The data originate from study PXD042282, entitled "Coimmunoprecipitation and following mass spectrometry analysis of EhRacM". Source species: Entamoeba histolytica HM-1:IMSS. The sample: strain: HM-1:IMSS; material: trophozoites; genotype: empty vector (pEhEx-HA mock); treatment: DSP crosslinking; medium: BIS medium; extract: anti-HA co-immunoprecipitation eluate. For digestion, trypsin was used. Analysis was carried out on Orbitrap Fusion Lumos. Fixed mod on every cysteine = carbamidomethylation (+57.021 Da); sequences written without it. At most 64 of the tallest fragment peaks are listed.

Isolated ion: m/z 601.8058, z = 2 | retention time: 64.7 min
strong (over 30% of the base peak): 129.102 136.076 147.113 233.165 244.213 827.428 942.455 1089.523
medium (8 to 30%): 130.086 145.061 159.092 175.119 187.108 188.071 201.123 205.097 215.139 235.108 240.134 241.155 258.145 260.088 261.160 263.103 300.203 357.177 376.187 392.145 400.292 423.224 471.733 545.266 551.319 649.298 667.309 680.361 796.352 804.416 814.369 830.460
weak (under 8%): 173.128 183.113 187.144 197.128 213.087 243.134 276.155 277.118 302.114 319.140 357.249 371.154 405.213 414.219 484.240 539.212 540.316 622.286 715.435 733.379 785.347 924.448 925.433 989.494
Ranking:
- LFDFEKFEK - very high, 99%
PTMs: none | Chemical formula: C59H83N11O16 | Precursor mass error: -4.1 ppm | Bond coverage: 8 of 8 | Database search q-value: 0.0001 | Source protein: F-box domain containing membrane protein, putative (EHI_096400, C4LWF3) | Location: 64-72
Ions assigned: y1-H2O (129.10) | y1-NH3 (130.09) | y1 (147.11) | a2 (233.17) | internal FD-CO (235.11) | y2-H2O (258.15) | b2 (261.16) | internal FD (263.10) | y2 (276.16) | internal FE (277.12) | b3 (376.19) | internal DFE (392.15) | y3-H2O (405.21) | y6++ (414.22) | y3 (423.22) | y7++ (471.73) | internal FDFE (539.21) | y8++ (545.27) | y4 (551.32) | y5 (680.36) | y6 (827.43) | y7-H2O (924.45) | y7-NH3 (925.43) | y7 (942.46) | y8 (1089.52)